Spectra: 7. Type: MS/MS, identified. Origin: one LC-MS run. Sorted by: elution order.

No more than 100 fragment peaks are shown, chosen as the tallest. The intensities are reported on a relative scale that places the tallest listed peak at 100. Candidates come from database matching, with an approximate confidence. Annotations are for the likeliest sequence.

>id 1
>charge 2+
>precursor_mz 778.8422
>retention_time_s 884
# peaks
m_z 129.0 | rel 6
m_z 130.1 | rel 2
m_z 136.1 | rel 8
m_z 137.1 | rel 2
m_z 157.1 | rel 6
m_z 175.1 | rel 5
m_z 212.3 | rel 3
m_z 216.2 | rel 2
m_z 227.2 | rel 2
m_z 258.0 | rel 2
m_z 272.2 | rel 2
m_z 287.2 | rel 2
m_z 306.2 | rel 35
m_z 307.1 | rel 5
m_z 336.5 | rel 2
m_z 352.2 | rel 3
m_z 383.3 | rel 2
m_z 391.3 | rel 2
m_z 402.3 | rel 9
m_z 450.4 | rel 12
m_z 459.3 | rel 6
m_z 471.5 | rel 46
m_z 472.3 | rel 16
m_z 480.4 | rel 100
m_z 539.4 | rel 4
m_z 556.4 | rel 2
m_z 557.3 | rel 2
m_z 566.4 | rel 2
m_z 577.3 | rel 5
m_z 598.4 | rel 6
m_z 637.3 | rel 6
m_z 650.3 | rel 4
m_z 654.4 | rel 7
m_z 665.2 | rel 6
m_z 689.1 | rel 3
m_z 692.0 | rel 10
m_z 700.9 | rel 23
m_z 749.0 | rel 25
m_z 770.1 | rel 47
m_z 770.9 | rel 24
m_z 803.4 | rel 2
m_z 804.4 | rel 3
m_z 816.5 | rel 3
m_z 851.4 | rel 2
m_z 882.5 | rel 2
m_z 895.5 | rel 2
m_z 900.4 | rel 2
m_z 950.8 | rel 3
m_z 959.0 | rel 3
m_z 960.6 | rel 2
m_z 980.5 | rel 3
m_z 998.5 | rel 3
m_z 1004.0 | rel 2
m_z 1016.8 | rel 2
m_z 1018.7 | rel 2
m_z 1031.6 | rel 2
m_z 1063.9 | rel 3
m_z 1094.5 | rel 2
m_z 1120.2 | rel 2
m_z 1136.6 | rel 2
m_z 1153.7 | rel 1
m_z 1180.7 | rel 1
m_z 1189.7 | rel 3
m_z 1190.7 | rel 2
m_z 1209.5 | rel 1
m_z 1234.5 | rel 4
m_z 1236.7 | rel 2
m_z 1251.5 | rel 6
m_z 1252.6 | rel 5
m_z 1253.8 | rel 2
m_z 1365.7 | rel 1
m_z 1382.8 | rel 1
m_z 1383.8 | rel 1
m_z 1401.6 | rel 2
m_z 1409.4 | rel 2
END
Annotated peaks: 136.1 [immonium Y], 157.1 [y1-H2O], 175.1 [y1], 306.2 [y2], 352.2 [b3], 471.5 [y7-H2O++], 480.4 [y7++], 577.3 [y4], 692.0 [b11++], 770.1 [prec-H2O++], 851.4 [b7], 980.5 [b8], 1234.5 [b10-NH3], 1251.5 [b10], 1252.6 [b10 13C]
Call: MGYMDPRERDMR (98%)
Protein match: Splicing factor, proline- and glutamine-rich (SFPQ, P23246)

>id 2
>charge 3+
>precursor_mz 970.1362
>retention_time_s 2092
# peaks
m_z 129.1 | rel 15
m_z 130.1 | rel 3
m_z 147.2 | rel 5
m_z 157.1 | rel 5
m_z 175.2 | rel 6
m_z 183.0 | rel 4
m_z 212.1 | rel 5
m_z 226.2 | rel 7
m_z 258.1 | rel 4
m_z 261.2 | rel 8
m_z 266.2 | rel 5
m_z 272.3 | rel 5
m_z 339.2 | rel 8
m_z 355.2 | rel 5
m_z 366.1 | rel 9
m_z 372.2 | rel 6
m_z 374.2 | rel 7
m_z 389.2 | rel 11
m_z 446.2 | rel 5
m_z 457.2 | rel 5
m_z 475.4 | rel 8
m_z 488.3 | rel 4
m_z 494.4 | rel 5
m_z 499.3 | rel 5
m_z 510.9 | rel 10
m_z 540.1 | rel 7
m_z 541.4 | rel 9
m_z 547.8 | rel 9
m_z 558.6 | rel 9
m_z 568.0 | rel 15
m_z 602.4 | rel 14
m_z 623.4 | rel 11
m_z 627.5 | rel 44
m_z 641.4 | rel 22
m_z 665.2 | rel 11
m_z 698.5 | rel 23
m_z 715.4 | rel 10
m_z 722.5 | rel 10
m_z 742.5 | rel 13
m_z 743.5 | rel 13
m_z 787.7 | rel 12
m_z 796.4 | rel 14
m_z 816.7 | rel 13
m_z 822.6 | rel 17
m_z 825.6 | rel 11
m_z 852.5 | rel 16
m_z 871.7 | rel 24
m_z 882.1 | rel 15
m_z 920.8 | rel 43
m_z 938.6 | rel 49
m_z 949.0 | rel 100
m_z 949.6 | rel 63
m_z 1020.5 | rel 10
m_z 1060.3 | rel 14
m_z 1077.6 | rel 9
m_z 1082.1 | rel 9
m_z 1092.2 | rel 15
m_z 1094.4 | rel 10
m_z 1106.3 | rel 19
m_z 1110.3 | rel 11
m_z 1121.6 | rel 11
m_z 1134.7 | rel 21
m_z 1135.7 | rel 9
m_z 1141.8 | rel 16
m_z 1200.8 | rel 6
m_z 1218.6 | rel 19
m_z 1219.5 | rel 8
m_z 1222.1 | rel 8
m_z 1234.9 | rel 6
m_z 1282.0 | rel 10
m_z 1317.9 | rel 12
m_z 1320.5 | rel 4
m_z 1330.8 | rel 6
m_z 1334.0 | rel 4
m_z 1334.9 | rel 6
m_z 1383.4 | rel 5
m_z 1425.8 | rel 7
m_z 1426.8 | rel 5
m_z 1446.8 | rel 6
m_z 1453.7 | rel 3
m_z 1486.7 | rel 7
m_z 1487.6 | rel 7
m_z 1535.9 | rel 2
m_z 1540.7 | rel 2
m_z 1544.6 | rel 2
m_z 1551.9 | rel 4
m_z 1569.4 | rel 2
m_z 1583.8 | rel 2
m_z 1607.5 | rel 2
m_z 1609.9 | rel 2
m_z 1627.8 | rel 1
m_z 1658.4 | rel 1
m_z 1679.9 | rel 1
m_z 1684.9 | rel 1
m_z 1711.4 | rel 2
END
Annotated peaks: 129.1 [y1-H2O], 147.2 [y1], 157.1 [a2], 457.2 [y15+++], 475.4 [y10++], 510.9 [y11++], 568.0 [y13++], 627.5 [y6], 641.4 [y14++], 698.5 [y7], 742.5 [b14++], 822.6 [y18++], 949.6 [y10], 1020.5 [y11], 1077.6 [y12], 1082.1 [y24++], 1106.3 [b23++], 1121.6 [b10], 1134.7 [y13], 1135.7 [y13 13C], 1141.8 [b24++], 1218.6 [b26++], 1282.0 [y14], 1425.8 [y16], 1426.8 [y16 13C], 1540.7 [b15], 1627.8 [b16]
Call: AIEM[+15.9949]ERGNFGGSFAGSFGGAGGHAPGVARK (99%)
Protein match: Heterogeneous nuclear ribonucleoprotein M (HNRNPM, P52272)

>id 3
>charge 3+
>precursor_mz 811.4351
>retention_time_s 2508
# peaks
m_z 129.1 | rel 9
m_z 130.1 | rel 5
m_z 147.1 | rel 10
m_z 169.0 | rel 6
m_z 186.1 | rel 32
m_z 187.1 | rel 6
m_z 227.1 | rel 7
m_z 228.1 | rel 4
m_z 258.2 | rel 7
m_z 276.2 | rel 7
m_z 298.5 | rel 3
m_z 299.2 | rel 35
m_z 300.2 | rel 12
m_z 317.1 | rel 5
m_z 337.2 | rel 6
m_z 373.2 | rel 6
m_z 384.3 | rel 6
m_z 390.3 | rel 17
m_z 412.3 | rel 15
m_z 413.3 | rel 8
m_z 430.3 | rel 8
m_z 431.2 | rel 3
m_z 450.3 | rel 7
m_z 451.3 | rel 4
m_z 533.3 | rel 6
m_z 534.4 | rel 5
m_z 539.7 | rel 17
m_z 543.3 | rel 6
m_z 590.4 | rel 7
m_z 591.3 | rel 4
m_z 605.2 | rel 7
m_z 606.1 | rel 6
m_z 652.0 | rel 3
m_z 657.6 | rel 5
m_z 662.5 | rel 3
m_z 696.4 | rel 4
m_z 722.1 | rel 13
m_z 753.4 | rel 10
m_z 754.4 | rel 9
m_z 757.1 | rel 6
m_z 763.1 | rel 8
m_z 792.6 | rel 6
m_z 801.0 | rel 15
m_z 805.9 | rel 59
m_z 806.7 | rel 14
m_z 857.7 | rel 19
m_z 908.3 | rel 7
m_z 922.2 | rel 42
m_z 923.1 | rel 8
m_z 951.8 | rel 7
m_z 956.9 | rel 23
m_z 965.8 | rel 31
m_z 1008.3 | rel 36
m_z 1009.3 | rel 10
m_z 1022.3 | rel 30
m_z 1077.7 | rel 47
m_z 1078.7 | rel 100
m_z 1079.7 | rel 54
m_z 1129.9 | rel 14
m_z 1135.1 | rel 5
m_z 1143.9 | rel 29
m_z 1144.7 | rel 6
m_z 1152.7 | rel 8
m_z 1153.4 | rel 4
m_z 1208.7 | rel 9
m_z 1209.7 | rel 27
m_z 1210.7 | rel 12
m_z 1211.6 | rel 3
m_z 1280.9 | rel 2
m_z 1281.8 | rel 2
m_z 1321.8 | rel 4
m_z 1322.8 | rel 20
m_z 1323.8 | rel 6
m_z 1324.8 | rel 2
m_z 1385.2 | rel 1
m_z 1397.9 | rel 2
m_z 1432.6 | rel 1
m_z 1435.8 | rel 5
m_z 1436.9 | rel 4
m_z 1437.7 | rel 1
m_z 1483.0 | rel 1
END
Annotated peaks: 129.1 [a1 or y1-H2O], 147.1 [y1], 258.2 [y2-H2O], 276.2 [y2], 373.2 [y3-NH3], 390.3 [y3], 412.3 [b8++], 590.4 [y5], 657.6 [b12++], 722.1 [b13++], 763.1 [b21+++], 801.0 [b15++], 857.7 [b16++], 922.2 [b17++], 956.9 [b18-H2O++ or b18-NH3++], 965.8 [b18++], 1022.3 [b19++], 1078.7 [b20++], 1129.9 [y21-H2O++], 1143.9 [b21++]
Call: RILVLNGGYRGNEGTLESINEK (99%)
Protein match: DNA/RNA-binding protein KIN17 (KIN, O60870)

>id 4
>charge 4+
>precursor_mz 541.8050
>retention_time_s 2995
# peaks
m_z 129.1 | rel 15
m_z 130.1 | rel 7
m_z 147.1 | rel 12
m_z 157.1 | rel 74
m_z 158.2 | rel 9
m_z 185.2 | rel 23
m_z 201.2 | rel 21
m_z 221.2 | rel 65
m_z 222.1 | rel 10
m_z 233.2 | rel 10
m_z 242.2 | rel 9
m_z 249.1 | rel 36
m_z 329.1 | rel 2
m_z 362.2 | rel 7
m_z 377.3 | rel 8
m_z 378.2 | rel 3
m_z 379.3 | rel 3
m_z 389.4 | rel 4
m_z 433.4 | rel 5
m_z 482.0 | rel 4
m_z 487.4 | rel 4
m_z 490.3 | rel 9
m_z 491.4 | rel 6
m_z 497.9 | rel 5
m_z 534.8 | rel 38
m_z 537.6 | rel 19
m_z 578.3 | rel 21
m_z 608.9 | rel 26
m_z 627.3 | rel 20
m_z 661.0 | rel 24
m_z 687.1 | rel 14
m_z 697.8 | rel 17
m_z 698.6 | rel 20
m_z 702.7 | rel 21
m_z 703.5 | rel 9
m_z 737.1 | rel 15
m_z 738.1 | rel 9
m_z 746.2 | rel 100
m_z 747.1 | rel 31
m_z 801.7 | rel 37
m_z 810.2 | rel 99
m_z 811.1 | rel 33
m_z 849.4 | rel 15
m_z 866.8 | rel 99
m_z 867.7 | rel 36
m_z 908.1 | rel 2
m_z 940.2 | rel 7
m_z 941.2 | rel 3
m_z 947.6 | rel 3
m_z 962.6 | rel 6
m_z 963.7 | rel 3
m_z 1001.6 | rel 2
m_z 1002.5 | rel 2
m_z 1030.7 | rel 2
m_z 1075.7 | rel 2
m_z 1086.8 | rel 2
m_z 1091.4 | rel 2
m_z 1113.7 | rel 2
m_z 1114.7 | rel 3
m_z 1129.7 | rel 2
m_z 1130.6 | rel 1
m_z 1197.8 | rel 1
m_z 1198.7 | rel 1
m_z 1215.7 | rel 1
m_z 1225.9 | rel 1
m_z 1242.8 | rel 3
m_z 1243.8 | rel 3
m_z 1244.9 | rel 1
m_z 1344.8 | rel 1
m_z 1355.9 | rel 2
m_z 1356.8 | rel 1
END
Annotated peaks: 129.1 [y1-H2O], 147.1 [y1], 157.1 [a2], 185.2 [b2], 377.3 [y3], 378.2 [y3 13C], 433.4 [b4], 482.0 [y9++], 490.3 [y4], 497.9 [y14+++], 537.6 [prec-H2O++++], 578.3 [y16+++], 627.3 [y17+++], 661.0 [y18+++], 698.6 [y19+++], 702.7 [y13++], 737.1 [y14-H2O++], 746.2 [y14++], 810.2 [y15++], 866.8 [y16++], 940.2 [y17++], 962.6 [y9], 963.7 [y9 13C], 1075.7 [y10]
Call: AITFLQSATRLTGGKEITEK (99%)
Protein match: Replication factor C subunit 4 (RFC4, P35249)

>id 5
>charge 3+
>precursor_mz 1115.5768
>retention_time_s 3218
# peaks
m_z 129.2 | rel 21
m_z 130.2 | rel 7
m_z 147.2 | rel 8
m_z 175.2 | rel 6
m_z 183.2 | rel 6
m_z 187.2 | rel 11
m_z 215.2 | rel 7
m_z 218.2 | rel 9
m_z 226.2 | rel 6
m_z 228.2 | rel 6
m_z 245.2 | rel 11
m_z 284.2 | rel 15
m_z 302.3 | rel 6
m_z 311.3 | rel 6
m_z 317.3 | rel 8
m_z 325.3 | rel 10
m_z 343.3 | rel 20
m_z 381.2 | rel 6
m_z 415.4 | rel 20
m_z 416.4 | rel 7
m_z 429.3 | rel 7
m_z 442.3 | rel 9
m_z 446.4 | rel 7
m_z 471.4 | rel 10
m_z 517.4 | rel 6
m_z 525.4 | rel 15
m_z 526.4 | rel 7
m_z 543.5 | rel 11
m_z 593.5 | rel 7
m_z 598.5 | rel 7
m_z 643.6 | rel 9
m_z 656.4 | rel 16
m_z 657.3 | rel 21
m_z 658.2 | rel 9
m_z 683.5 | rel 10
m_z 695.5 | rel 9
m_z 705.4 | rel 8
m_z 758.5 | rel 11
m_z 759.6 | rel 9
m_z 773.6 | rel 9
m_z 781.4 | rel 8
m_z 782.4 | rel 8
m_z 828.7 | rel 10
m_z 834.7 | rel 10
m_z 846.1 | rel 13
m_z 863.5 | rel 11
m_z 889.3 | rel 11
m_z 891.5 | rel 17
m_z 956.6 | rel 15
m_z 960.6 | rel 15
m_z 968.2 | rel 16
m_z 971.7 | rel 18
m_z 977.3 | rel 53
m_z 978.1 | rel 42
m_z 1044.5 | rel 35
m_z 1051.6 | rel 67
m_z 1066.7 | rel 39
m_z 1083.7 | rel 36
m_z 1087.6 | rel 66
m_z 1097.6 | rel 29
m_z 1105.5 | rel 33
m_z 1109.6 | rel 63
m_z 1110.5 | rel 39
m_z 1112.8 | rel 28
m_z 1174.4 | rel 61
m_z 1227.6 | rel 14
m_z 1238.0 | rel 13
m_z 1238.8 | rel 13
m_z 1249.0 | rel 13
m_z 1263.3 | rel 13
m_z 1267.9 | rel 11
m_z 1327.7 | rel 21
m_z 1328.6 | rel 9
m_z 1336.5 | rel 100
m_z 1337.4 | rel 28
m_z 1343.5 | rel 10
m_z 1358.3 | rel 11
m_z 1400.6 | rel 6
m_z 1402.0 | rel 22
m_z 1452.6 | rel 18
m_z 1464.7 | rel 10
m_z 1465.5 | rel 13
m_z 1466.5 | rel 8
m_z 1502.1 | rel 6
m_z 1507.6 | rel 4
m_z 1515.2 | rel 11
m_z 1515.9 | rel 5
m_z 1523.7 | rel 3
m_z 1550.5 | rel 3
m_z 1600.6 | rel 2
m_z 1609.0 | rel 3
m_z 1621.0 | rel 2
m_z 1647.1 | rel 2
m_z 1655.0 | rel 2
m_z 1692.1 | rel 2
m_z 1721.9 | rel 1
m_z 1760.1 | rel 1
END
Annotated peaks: 129.2 [y1-H2O], 147.2 [y1], 187.2 [a2], 215.2 [b2], 218.2 [y2], 317.3 [y3], 325.3 [b3-H2O], 343.3 [b3], 429.3 [y4-NH3], 442.3 [b4], 446.4 [y4], 517.4 [y5], 525.4 [b5-H2O], 526.4 [b5-H2O 13C], 543.5 [b5], 643.6 [y12++], 657.3 [b6-NH3], 658.2 [b6-NH3 13C], 781.4 [y14++], 846.1 [y15++], 960.6 [y17++], 1044.5 [y28+++], 1109.6 [prec-H2O+++], 1174.4 [y21++], 1227.6 [b21-H2O++], 1238.0 [y22++], 1336.5 [y24++], 1358.3 [b24++], 1402.0 [y25++], 1452.6 [y26++], 1502.1 [y27++], 1515.2 [b27++], 1655.0 [b15]
Call: TLQVTMPVKPTNDNDEFEKQRTAAIAEVAK (99%)
Protein match: Tudor domain-containing protein 3 (TDRD3, Q9H7E2)

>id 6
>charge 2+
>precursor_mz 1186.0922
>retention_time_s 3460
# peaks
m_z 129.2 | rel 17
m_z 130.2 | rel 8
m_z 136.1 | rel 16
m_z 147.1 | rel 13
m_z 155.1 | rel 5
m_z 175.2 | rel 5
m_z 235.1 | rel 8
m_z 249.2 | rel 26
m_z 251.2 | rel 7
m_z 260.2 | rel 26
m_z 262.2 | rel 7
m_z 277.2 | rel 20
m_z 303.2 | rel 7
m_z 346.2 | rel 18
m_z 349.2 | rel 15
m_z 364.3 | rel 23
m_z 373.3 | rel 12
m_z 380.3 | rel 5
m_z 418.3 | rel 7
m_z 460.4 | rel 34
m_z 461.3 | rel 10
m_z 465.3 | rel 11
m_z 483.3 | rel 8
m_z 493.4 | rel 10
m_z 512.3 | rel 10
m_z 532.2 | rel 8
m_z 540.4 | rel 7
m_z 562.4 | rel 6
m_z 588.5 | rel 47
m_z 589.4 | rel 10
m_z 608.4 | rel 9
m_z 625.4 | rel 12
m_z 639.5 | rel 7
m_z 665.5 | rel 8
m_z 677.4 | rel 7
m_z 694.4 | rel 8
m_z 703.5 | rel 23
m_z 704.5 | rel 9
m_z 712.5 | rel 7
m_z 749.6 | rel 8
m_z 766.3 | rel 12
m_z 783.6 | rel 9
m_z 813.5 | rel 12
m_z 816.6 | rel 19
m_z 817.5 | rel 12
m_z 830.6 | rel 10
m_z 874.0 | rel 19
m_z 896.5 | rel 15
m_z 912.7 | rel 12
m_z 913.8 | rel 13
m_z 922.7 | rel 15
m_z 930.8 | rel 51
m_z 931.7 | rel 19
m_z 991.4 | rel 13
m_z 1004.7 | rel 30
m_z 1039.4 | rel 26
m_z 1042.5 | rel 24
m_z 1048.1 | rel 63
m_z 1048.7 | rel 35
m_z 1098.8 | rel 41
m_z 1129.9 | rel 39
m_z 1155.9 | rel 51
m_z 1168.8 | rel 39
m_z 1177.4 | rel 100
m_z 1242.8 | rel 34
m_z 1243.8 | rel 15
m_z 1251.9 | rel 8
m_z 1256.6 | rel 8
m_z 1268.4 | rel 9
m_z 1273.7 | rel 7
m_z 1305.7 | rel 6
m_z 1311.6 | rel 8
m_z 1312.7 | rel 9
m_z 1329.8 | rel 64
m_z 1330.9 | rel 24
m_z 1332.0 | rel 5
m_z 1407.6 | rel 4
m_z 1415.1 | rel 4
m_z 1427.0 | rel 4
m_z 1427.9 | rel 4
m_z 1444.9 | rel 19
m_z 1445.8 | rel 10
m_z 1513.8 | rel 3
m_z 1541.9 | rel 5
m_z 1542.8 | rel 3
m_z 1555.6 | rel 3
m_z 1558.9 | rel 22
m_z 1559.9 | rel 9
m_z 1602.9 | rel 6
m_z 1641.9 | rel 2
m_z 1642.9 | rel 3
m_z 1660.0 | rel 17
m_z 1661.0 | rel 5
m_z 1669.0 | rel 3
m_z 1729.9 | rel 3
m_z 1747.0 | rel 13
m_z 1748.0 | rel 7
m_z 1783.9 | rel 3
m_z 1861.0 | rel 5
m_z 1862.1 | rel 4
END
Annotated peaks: 129.2 [y1-H2O], 136.1 [immonium Y], 147.1 [y1], 249.2 [a2], 260.2 [y2], 277.2 [b2], 346.2 [b3-H2O], 364.3 [b3], 373.3 [y3], 460.4 [y4], 461.3 [y4 13C], 483.3 [a4], 493.4 [b4-H2O], 588.5 [y5], 589.4 [y5 13C], 608.4 [b5-NH3], 625.4 [b5], 665.5 [y13++], 694.4 [b6-H2O], 703.5 [y6], 704.5 [y6 13C], 712.5 [b6], 813.5 [b7], 816.6 [y7], 817.5 [y7 13C], 830.6 [y16++], 874.0 [y17++], 912.7 [y8-H2O], 930.8 [y8 or y18++], 1004.7 [y19++], 1042.5 [b9], 1048.1 [y20++], 1098.8 [y10], 1129.9 [y21++], 1155.9 [y11], 1177.4 [prec-H2O++], 1242.8 [y12], 1243.8 [y12 13C], 1256.6 [b12-NH3], 1273.7 [b12], 1329.8 [y13], 1330.9 [y13 13C], 1427.0 [y14-H2O], 1444.9 [y14], 1445.8 [y14 13C], 1541.9 [y15-NH3], 1542.8 [y15-NH3 13C], 1555.6 [b15], 1558.9 [y15], 1559.9 [y15 13C], 1641.9 [y16-H2O], 1660.0 [y16], 1661.0 [y16 13C], 1669.0 [b16], 1729.9 [y17-NH3], 1747.0 [y17], 1748.0 [y17 13C], 1783.9 [b17], 1861.0 [y18], 1862.1 [y18 13C]
Call: IYSFNSTNDSSGPANLDKSILK (99%)
Protein match: ATP-dependent RNA helicase DHX29 (DHX29, Q7Z478)

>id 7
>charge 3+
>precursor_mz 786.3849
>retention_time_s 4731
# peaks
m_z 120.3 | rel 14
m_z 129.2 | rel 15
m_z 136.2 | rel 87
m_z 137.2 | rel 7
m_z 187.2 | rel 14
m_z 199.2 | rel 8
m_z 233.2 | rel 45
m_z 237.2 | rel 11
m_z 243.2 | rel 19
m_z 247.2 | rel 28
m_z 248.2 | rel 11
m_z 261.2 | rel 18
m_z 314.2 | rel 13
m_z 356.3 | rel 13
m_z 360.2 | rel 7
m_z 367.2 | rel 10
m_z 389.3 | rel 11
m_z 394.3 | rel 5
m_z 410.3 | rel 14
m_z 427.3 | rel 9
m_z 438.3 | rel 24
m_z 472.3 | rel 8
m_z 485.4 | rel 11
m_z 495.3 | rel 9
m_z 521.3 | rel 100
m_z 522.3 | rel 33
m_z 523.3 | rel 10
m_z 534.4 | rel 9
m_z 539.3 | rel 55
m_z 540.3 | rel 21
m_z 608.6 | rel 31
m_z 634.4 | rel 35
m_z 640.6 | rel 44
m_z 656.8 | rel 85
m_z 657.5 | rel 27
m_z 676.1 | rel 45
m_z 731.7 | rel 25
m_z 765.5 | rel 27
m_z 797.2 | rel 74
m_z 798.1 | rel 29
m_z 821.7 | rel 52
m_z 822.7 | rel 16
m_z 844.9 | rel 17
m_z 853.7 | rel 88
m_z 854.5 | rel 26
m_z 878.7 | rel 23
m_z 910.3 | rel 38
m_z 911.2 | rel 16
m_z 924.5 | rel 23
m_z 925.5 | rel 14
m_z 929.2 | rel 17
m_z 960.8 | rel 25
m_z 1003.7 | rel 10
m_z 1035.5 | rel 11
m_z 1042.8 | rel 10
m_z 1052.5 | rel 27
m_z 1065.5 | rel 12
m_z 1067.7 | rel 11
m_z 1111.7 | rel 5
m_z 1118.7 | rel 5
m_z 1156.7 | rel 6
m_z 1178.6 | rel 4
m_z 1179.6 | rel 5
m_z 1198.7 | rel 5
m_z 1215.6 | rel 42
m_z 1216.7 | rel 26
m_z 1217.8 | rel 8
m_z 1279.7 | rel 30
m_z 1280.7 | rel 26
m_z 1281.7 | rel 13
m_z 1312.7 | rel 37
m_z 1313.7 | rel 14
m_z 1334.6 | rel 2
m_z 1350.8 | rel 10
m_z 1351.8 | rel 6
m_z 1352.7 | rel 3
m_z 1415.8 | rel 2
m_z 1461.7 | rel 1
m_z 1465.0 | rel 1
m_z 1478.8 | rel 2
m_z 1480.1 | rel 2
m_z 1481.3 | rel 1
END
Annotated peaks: 120.3 [immonium F], 129.2 [y1-H2O], 136.2 [immonium Y], 187.2 [y2-NH3], 247.2 [a2], 367.2 [y3], 410.3 [a3], 438.3 [b3], 521.3 [b4-H2O], 522.3 [b4-H2O 13C], 534.4 [y8++], 539.3 [b4], 540.3 [b4 13C], 634.4 [b5-H2O], 640.6 [y10++], 676.1 [y11++], 765.5 [b6], 797.2 [y13++], 853.7 [y14++], 910.3 [y15++], 960.8 [y16++], 1067.7 [y8], 1279.7 [y10], 1280.7 [y10 13C], 1350.8 [y11], 1351.8 [y11 13C], 1478.8 [y12]
Call: [-17.0265]-QYYTLLNQAPDM[+15.9949]LHRFYGK (99%)
Protein match: Ras GTPase-activating protein-binding protein 1 (G3BP1, Q13283)

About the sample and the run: Derived from Homo sapiens. The study asks which proteins associate with the CTP synthetase CTPS1. GFP-tagged CTPS1 or GFP alone was stably expressed in CTPS1-knockout HEK293T cells and pulled down with anti-GFP beads for interactor identification by LC-MS/MS, with four independent samples per bait. Recorded for this sample: strain: HEK293T; material: cells; extract: GFP-Trap immunoprecipitate, on-bead tryptic digest. Proteins were subjected to digestion with trypsin. Fragment spectra were generated by HCD and measured on Orbitrap Fusion. Fragment masses are of low resolution, good to about 0.5 m/z.